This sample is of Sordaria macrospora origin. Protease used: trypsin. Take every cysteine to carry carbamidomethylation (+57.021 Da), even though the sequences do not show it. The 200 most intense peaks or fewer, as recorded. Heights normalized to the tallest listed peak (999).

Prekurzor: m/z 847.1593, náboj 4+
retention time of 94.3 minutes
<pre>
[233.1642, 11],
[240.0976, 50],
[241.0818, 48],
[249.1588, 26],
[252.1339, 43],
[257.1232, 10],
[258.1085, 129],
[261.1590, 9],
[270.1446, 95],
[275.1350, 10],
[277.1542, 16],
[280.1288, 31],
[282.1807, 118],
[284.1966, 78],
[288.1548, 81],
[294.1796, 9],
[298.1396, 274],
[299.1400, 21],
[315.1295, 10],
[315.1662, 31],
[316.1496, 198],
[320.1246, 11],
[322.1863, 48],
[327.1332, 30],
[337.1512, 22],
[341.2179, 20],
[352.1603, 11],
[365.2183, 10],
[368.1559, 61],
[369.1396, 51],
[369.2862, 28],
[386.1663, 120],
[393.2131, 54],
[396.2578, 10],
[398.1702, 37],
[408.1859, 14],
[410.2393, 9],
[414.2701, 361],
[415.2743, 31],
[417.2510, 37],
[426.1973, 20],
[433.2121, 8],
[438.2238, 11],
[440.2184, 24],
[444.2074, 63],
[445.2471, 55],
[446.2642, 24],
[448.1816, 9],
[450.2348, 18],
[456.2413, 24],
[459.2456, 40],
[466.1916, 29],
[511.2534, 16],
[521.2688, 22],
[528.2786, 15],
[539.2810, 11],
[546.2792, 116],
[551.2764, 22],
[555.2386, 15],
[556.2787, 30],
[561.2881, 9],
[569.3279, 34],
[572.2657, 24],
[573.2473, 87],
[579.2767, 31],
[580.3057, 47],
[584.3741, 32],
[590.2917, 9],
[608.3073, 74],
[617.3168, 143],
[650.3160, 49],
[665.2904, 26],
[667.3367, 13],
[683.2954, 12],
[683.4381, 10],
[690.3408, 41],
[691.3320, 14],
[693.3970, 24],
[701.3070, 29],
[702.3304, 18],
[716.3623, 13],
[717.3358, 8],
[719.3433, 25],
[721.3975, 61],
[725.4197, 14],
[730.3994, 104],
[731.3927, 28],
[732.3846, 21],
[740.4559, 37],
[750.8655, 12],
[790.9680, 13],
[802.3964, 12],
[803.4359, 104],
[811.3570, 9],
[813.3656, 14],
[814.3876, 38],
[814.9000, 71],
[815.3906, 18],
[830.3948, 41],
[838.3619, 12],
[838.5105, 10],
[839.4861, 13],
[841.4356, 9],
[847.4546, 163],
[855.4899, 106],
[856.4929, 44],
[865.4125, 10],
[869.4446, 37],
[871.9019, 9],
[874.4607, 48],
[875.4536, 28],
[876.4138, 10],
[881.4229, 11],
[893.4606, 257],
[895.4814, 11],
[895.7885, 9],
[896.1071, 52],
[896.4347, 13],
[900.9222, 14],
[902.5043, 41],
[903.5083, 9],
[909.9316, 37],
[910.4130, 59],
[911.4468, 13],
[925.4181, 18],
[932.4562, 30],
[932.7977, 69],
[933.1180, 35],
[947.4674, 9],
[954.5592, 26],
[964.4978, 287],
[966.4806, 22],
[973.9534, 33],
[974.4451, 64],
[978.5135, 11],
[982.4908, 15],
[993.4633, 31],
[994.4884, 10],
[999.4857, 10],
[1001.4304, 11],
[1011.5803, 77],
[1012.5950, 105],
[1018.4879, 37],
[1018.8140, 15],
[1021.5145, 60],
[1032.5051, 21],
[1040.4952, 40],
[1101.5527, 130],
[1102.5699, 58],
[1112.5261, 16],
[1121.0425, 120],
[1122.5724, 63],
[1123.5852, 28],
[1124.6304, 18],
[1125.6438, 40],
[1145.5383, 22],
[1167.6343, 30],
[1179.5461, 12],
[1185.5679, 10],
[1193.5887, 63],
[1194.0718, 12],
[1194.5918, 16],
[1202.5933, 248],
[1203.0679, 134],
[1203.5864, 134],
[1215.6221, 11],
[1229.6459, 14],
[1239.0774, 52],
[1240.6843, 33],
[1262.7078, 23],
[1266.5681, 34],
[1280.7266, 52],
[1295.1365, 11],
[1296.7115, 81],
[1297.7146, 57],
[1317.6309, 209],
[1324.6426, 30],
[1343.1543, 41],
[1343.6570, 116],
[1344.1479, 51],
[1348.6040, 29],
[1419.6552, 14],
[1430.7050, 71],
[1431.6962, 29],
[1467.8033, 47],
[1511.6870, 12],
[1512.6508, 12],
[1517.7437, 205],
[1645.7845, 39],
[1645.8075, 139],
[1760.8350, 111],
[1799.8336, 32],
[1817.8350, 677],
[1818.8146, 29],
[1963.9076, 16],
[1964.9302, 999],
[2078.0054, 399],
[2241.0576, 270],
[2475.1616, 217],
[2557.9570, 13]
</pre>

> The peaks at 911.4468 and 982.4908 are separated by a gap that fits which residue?
Taking the difference yields 71.0440, in agreement with alanine (A), residue mass 71.0371.

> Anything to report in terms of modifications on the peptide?
Yes, specifically acetylation on the N-terminus.

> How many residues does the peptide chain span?
29 amino acid residues.

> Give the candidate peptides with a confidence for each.
1. [+42.0106]-SSVQEQPLAYYLFGDQSLDTHAYLASHFR, confident

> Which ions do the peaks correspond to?
233.1642 = internal LF-CO; 240.0976 = internal QE-H2O; 249.1588 = internal YL-CO; 258.1085 = internal QE; 261.1590 = internal LF; 277.1542 = internal YL; 282.1807 = internal PLA; 288.1548 = a3; 298.1396 = b3-H2O; 299.1400 = internal YY-CO; 315.1662 = internal SVQ; 316.1496 = b3; 320.1246 = internal FGD; 322.1863 = y2; 327.1332 = internal YY; 368.1559 = internal QEQ-H2O; 386.1663 = internal QEQ; 398.1702 = internal AYY; 410.2393 = internal QPLA; 426.1973 = b4-H2O; 438.2238 = y7-H2O 2+; 440.2184 = internal YYL; 444.2074 = b4; 445.2471 = internal PLAY; 448.1816 = internal FGDQ; 459.2456 = y3; 511.2534 = internal LAYY; 546.2792 = y4; 551.2764 = y9 2+; 555.2386 = b5-H2O; 573.2473 = b5; 608.3073 = internal PLAYY; 617.3168 = y5; 650.3160 = y11-H2O 2+; 683.2954 = b6-H2O; 701.3070 = b6; 730.3994 = y6; 750.8655 = y13-NH3 2+; 814.9000 = y14-NH3 2+; 871.9019 = y15-H2O 2+; 893.4606 = y7; 900.9222 = y16-NH3 2+; 911.4468 = b8; 947.4674 = y8-NH3; 964.4978 = y8; 973.9534 = y17-H2O 2+; 974.4451 = y17-NH3 2+; 982.4908 = b9; 1101.5527 = y9; 1112.5261 = y19-NH3 2+; 1121.0425 = y19 2+; 1145.5383 = b10; 1185.5679 = y10-NH3; 1194.0718 = y20-NH3 2+; 1202.5933 = y10; 1203.5864 = y10 iso1; 1317.6309 = y11; 1343.1543 = y23 2+; 1343.6570 = y23 2+ iso1; 1344.1479 = y23 2+ iso2; 1430.7050 = y12; 1431.6962 = y12 iso1; 1517.7437 = y13; 1645.8075 = y14; 1760.8350 = y15; 1799.8336 = y16-H2O; 1817.8350 = y16; 1964.9302 = y17; 2078.0054 = y18; 2241.0576 = y19; 2475.1616 = y21